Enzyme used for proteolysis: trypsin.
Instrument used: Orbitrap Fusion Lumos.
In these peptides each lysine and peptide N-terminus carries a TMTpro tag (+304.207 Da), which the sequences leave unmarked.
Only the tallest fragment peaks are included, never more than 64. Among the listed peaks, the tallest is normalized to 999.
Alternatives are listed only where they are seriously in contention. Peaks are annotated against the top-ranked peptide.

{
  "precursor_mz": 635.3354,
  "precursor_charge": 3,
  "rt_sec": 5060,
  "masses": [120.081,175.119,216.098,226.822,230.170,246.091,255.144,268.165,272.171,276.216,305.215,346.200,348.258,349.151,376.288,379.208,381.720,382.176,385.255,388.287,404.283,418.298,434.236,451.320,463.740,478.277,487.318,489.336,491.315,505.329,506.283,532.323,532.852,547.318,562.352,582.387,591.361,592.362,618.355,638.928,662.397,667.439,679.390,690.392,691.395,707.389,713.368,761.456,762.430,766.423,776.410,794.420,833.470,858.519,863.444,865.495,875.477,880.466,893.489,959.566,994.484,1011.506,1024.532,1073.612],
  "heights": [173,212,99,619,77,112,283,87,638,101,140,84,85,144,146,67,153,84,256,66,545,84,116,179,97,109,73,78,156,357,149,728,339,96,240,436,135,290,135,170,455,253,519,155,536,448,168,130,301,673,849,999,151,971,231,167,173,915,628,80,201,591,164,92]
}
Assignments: 175.119 y1 +R, 272.171 y2 +P, 385.255 y3 +I, 532.323 y4 +F, 679.390 y5 +F, 766.423 y6 +S, 880.466 y7 +N, 1011.506 y8 +M, 404.283 b1 +V, 505.329 b2 +T, 592.362 b3 +S, 707.389 b4 +N[+0.9840], 794.420 b5 +S, 893.489 b6 +V, 1024.532 b7 +M, 255.144 y2-NH3, 863.444 y7-NH3, 994.484 y8-NH3, 487.318 b2-H2O, 776.410 b5-H2O, 875.477 b6-H2O, 376.288 a1, 865.495 a6, 246.091 int(MN), 349.151 int(NSF), 382.176 int(SFF), 120.081 imm(F), 305.215 intact tag
Candidates:
* VTSN[+0.9840]SVMNSFFIPR [0.99]
PTMs: deamidation on N4 | Chemical formula: C79[13C]7H135N19[15N]2O25S | Calculated mass: 1902.9834 Da | Mass error: +0.5 ppm